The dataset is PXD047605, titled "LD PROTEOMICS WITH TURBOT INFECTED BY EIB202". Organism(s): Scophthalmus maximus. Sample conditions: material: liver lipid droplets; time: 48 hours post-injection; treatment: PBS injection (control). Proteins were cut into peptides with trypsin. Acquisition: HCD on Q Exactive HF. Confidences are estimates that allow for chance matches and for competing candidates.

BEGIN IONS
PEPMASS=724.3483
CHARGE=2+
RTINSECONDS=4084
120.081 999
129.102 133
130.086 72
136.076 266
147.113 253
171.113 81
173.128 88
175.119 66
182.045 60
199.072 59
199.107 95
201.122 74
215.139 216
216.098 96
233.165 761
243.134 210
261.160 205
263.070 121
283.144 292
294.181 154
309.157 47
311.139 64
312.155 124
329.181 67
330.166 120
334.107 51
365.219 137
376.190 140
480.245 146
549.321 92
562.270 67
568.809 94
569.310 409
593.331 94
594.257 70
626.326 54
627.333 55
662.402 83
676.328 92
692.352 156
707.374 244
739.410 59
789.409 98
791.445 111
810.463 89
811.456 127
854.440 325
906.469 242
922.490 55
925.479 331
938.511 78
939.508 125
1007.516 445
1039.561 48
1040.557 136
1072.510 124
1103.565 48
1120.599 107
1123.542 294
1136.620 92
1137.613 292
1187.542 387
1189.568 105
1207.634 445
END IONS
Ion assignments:
* 147.11 = y1 +K
* 294.18 = y2 +F
* 365.22 = y3 +A
* 480.25 = y4 +D
* 593.33 = y5 +L
* 707.37 = y6 +N
* 854.44 = y7 +F
* 925.48 = y8 +A
* 1072.51 = y9 +M(+15.99)
* 1187.54 = y10 +D
* 261.16 = b2 +FL
* 376.19 = b3 +D
* 594.26 = b5 +M(+15.99)A
* 129.10 = y1-H2O
* 130.09 = y1-NH3
* 1123.54 = y10-CH4SO
* 233.17 = a2
* 692.35 = p-CH4SO++
* 263.07 = int DM(+15.99)
* 334.11 = int DM(+15.99)A
* 120.08 = F immonium
Plausible peptides:
1. FLDM(+15.99)AFNLDAFK: 0.99
PTMs: oxidation on M4
Chemical formula: C68H98N14O19S
Monoisotopic mass: 1446.6853 Da
Explained intensity: 48%
Observed mass: 1446.682 Da
Order taken from the database: F1-L2
Probable co-eluting peptide: SQLVQQVATINSLLEASQNK [z=3] - b2 216.10, b3 329.18, y6 676.33, y7 789.41, y10 1103.57